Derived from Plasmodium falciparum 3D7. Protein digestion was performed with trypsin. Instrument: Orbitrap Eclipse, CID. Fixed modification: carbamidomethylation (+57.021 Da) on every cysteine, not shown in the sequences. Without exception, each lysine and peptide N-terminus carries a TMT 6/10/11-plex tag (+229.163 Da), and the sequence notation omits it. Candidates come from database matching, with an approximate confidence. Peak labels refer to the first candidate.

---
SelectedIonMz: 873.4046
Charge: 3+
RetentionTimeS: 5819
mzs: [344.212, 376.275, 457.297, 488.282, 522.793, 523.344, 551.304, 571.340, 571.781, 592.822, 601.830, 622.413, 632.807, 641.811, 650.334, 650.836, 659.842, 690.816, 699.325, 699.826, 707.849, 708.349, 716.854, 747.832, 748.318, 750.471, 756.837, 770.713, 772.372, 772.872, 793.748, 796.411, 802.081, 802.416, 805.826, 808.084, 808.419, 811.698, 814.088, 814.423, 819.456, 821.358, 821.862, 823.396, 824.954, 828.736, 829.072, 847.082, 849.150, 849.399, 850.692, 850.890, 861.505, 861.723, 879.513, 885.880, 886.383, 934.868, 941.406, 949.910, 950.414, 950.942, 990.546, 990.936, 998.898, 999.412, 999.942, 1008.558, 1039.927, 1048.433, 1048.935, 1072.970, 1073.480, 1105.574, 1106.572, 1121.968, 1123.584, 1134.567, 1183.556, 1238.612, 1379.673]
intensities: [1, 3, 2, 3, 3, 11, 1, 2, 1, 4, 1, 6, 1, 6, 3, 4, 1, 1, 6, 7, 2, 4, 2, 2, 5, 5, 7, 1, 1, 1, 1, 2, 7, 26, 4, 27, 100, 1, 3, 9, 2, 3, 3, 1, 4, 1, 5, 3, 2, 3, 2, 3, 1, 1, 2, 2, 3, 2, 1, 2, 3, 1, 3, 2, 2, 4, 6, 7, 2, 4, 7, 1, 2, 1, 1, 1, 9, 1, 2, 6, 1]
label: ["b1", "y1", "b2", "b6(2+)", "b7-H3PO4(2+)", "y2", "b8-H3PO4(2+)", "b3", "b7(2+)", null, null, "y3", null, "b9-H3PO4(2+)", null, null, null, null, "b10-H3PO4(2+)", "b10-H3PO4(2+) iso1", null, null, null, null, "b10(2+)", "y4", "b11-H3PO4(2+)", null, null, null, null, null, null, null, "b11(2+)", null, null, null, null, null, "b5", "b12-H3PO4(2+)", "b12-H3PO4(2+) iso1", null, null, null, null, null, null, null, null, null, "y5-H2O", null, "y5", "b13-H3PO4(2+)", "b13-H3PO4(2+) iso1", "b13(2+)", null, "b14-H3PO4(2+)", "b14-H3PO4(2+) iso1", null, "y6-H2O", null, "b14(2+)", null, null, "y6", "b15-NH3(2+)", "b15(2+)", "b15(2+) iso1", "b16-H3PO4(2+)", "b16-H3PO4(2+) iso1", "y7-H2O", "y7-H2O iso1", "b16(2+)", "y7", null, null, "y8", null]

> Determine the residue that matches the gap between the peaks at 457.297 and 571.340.
With a residue mass of 114.043, asparagine (N) matches the gap of 114.043.

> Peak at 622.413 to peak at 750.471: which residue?
The two peaks differ by 128.058; this matches glutamine (Q), residue mass 128.059.

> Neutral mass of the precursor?
M = (m/z − 1.00728) × 3 = 2617.192 Da.

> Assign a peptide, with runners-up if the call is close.
NINTFRS(+79.97)GT(+79.97)DDEEQVFK, confident, 98%

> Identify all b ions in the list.
b1, b2, b3, b5, b6, b7, b10, b11, b13, b14, b15 and b16.

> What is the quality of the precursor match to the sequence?
theoretical_mz=873.4029; error=+2.0 ppm.

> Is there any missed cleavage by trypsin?
Yes, 1; the enzyme did not cut after R6.